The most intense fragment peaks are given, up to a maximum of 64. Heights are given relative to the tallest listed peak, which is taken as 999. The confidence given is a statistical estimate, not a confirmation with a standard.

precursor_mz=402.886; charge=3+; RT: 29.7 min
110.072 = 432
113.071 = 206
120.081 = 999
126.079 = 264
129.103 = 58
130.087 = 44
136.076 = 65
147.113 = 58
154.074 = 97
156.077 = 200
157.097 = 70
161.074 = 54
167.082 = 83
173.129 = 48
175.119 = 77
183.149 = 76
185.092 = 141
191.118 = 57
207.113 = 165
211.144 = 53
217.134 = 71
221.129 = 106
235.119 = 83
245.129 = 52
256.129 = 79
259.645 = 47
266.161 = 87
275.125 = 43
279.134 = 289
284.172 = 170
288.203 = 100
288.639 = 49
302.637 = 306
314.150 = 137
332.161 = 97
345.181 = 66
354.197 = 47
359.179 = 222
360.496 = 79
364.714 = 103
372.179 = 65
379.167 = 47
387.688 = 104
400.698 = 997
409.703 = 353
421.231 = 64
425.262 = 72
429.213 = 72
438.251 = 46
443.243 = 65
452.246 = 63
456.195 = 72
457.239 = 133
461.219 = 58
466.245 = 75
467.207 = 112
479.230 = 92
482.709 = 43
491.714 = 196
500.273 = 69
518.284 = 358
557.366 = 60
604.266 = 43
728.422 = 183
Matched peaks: 120.081 immonium F | 110.072 immonium H | 518.284 y4 | 728.422 y6 | 284.172 y2 | 314.150 b3-18 | 364.714 y6^2+ | 332.161 b3 | 479.230 b4 | 266.161 y2-18 | 429.213 int PSFP | 217.134 a2 | 500.273 y4-18 | 372.179 int PHH | 421.231 y3 | 129.103 y1-18 | 461.219 b4-18 | 147.113 y1 | 245.129 b2 | 259.645 y4^2+ | 438.251 y7^2+ | 130.087 y1-17
Top hit: FPSFPLPHHK
Probability correct: 99%
Molecular formula: C60H83N15O12
Calculated monoisotopic mass: 1205.6346 Da
Cleavages seen: 7 of 9
Measured neutral mass: 1205.636 Da
Residues whose order the peaks leave open: F1-P2, P5-L6

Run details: This one is from Homo sapiens. Experimental condition: material: blood plasma. Peptides were fragmented with HCD.